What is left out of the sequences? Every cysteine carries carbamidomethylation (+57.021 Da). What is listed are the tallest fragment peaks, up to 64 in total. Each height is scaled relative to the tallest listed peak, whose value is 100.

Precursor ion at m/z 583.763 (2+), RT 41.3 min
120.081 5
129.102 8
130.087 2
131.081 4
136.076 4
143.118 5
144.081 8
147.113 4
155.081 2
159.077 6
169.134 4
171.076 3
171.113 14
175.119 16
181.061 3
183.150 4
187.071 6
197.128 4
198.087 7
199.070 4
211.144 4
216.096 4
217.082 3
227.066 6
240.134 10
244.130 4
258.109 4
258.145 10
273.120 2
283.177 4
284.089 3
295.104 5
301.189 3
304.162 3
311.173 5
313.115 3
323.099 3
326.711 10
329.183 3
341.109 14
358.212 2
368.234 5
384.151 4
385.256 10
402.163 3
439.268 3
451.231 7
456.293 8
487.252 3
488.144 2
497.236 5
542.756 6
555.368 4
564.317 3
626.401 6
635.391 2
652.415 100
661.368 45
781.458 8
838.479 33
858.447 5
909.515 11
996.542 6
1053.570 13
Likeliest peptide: EDGGM[Oxidation]PLFER
Estimated confidence: confident
Mods: oxidation on M5 | Molecular formula: C49H75N13O18S | Bonds covered: 5 of 9 | Measured neutral mass: 1165.511 Da | Order taken from the database: E1-M5
Peak identities: 175.12 -> y1; 304.16 -> y2; 451.23 -> y3; 564.32 -> y4; 661.37 -> y5; 858.45 -> y8-CH4SO; 227.07 -> b2-H2O; 284.09 -> b3-H2O; 341.11 -> b4-H2O; 488.14 -> b5-H2O; 217.08 -> a2; 358.21 -> int(PLF); 487.25 -> int(PLFE); 120.08 -> imm. F

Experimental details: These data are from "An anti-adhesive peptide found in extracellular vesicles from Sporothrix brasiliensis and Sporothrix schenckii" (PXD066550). Source organism: Sporothrix sp. Digestion of the proteins employed trypsin. Setup: Orbitrap Exploris 480, HCD.